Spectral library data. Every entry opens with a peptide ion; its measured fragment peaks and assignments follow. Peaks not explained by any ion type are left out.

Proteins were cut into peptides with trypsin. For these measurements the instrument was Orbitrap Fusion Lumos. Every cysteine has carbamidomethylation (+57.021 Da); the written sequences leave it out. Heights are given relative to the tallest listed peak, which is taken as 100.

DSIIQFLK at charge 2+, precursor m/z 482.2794
101.0710 2 immonium Q
120.0808 2 immonium F
129.1022 7 y1-H2O
130.0862 7 y1-NH3
147.1129 17 y1
173.1287 11 SI-CO internal
175.0714 32 a2
183.1130 1 SI-H2O internal
185.0559 5 b2-H2O
199.1806 10 II-CO internal
201.1236 2 SI internal
203.0663 17 b2
227.1756 4 II internal
233.1652 4 FL-CO internal
242.1501 29 IQ internal
242.1857 2 y2-H2O
248.1395 4 QF-CO internal
260.1971 16 y2
261.1605 3 FL internal
276.1344 7 QF internal
288.1564 2 a3
298.1409 21 b3-H2O
316.1508 6 b3
355.2344 11 IIQ internal
389.2186 38 IQF internal
407.2655 37 y3
429.2346 1 b4
502.3016 11 IIQF internal
517.3134 13 y4-H2O
518.2993 27 y4-NH3
535.3254 37 y4
631.3825 2 y5-NH3
648.4073 100 y5
761.4922 27 y6
848.5228 2 y7
How sure: 99%

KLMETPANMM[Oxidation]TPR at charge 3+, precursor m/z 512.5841
175.1186 23 y1
272.1712 33 y2
283.1400 16 PAN internal
326.1519 7 y5++
355.2088 6 y3-H2O
356.1965 6 b3-NH3
362.1375 9 MET internal
373.2202 57 b3
456.2571 45 y4-CH4SO
484.2562 6 b4-H2O
520.2546 65 y4
575.3198 18 a5
585.3065 64 b5-H2O
587.2972 51 y5-CH4SO
603.3170 100 b5
651.2971 38 y5
701.3398 70 y6-CH4SO
748.3179 8 y6-NH3
765.3379 51 y6
771.4043 21 b7
819.3499 15 y7-NH3
836.3790 15 y7
867.4449 6 b8-H2O
868.4313 14 b8-NH3
885.4478 18 b8
916.4121 21 y8-NH3
933.4330 12 y8
How sure: 85%
Other contenders: KLMETPANM[Oxidation]MTPR [15%]

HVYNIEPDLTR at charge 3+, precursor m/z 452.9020
136.0756 1 immonium Y
175.1189 11 y1
185.0919 3 PD-CO internal
187.1439 1 LT-CO internal
201.1232 18 DL-CO internal
209.1395 18 a2
213.0869 9 PD internal
215.1389 3 LT internal
229.1186 1 DL internal
237.1347 25 b2
243.1341 1 IE internal
244.1278 1 y4-NH3++
259.1399 4 y2-NH3
276.1664 4 y2
278.1129 2 YN internal
312.1555 5 DLT-H2O internal
326.1711 4 PDL internal
330.1653 4 DLT internal
372.2239 2 y3-NH3
377.1825 2 VYN internal
382.1875 11 b3-H2O
389.2505 33 y3
391.1968 2 YNI internal
400.1965 9 b3
497.2179 1 b4-NH3
504.2739 26 y4
514.2400 52 b4
583.3174 1 y5-H2O
584.3029 6 y5-NH3
599.3286 11 a5
601.3291 100 y5
610.2998 3 b5-NH3
627.3235 22 b5
712.3604 7 y6-H2O
730.3704 4 y6
How sure: 99%